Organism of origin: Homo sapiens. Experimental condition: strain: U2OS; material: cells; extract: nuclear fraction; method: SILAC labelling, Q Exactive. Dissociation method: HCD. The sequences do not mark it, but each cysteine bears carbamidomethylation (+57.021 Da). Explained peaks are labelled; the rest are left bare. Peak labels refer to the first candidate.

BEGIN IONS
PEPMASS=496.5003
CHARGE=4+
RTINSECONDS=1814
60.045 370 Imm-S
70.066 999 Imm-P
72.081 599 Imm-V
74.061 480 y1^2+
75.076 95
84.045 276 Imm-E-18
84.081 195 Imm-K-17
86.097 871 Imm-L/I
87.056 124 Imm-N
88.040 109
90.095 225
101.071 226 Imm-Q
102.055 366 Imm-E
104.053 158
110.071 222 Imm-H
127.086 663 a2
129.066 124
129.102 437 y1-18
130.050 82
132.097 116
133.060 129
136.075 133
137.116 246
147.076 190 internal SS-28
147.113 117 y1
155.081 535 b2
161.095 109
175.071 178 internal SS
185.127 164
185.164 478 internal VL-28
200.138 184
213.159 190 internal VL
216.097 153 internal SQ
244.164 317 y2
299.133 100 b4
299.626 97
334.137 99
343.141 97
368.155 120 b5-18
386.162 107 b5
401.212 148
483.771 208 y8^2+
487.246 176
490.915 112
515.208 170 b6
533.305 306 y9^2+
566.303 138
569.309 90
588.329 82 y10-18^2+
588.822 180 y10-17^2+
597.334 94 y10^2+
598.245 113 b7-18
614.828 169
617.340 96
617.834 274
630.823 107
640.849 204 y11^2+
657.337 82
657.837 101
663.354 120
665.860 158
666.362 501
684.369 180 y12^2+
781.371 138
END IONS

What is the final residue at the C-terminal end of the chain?
K, that is, lysine.

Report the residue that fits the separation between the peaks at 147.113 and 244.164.
Gap: 97.051 | Match: proline (P) | Residue mass: 97.053

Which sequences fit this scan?
PGGSSETSSQVLENHTKPK, very high

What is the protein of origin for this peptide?
DNA repair protein complementing XP-C cells (XPC, Q01831), residues 343 to 361.

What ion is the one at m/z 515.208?
For m/z 515.208, the assignment is b6: the first 6 residues (PGGSSE), charge 1+.

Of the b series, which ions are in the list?
b2, b4, b5 and b6.